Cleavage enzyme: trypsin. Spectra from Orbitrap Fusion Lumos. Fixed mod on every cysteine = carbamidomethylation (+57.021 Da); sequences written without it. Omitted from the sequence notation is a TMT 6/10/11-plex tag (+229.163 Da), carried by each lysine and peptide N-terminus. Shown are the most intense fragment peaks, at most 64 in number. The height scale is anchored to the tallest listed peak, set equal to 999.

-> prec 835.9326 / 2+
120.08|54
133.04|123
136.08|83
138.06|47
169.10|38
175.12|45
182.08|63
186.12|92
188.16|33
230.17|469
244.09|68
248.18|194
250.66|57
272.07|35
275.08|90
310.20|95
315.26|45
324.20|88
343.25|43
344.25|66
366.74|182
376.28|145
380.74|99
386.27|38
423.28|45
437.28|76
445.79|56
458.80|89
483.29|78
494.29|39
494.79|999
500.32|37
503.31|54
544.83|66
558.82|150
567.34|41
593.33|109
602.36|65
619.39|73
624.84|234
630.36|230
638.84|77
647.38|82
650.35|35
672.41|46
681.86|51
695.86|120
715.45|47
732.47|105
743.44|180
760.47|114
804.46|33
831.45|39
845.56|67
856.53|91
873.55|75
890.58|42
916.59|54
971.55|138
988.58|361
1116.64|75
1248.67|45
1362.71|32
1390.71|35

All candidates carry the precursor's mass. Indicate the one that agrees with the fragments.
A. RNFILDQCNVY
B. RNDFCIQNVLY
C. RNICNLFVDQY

A.

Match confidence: 0.99
Peak annotations:
* 494.79 = b6++
* 230.17 = cleaved tag
* 988.58 = b6+
* 630.36 = b3-NH3+
* 743.44 = b4-NH3+
* 558.82 = b7++
* 971.55 = b6-NH3+
* 133.04 = immonium C(cam)
* 695.86 = b9++
* 760.47 = b4+
* 732.47 = a4+
* 856.53 = b5-NH3+
* 275.08 = CN internal
* 136.08 = immonium Y
* 647.38 = b3+
* 483.29 = b2-NH3+
* 638.84 = b8++
* 437.28 = b5++
* 1116.64 = b7+
* 873.55 = b5+
* 619.39 = a3+
* 244.09 = DQ internal
* 845.56 = a5+
* 182.08 = y1+
* 120.08 = immonium F
* 386.27 = b1+
* 500.32 = b2+
* 1390.71 = b9+
* 1362.71 = a9+